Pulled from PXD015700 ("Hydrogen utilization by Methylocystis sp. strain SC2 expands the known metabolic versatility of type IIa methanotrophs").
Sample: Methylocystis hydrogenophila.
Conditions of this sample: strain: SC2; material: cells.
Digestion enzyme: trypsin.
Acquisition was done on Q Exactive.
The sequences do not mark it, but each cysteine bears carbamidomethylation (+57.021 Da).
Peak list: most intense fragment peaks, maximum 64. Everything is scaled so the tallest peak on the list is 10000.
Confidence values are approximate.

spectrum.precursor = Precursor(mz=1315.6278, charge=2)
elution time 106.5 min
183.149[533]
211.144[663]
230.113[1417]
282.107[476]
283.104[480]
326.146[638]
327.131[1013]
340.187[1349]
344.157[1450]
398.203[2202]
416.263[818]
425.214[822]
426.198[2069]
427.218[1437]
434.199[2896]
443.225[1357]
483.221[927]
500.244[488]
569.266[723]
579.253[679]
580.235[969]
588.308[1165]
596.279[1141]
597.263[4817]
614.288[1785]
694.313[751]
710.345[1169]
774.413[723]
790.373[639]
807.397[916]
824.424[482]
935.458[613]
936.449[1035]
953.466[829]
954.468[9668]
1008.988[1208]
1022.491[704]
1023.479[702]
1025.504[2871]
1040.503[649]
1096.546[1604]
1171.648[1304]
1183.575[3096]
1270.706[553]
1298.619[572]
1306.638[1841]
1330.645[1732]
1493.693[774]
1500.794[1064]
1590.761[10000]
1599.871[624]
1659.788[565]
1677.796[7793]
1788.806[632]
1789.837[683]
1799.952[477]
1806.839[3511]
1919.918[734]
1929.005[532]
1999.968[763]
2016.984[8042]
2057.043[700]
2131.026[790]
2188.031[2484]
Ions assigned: [(434.199, "y4"), (597.263, "y5 +Y"), (710.345, "y6 +L"), (954.468, "y8 +PF"), (1025.504, "y9 +A"), (1096.546, "y10 +A"), (1183.575, "y11 +S"), (1330.645, "y12 +F"), (1493.693, "y13 +Y"), (1590.761, "y14 +P"), (1677.796, "y15 +S"), (1806.839, "y16 +E"), (1919.918, "y17 +L"), (2016.984, "y18 +P"), (1008.988, "y18(2+)"), (2131.026, "y19 +N"), (2188.031, "y20 +G"), (230.113, "b2 +QT"), (344.157, "b3 +N"), (443.225, "b4 +V"), (500.244, "b5 +G"), (614.288, "b6 +N"), (824.424, "b8 +PL"), (953.466, "b9 +E"), (1040.503, "b10 +S"), (579.253, "y5-H2O"), (580.235, "y5-NH3"), (1788.806, "y16-H2O"), (326.146, "b3-H2O"), (327.131, "b3-NH3"), (425.214, "b4-H2O"), (426.198, "b4-NH3"), (483.221, "b5-NH3"), (596.279, "b6-H2O"), (694.313, "b7-NH3"), (807.397, "b8-NH3"), (935.458, "b9-H2O"), (936.449, "b9-NH3"), (1022.491, "b10-H2O"), (1023.479, "b10-NH3"), (1306.638, "precursor-H2O(2+)"), (183.149, "int PL-CO"), (211.144, "int PL"), (340.187, "int PLE"), (427.218, "int PLES")]
What it could be:
1) QTNVGNPLESPYFSAAPFLYGSDR, 99%
Formula: C119H172N30O38 | Theoretical neutral mass: 2629.2449 Da | Intensity explained: 86% | Backbone bonds with an ion: 18 of 23 | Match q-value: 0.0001 | Measured neutral mass: 2629.241 Da | Residues the ladder does not order: Q1-T2, P17-F18, G21-R24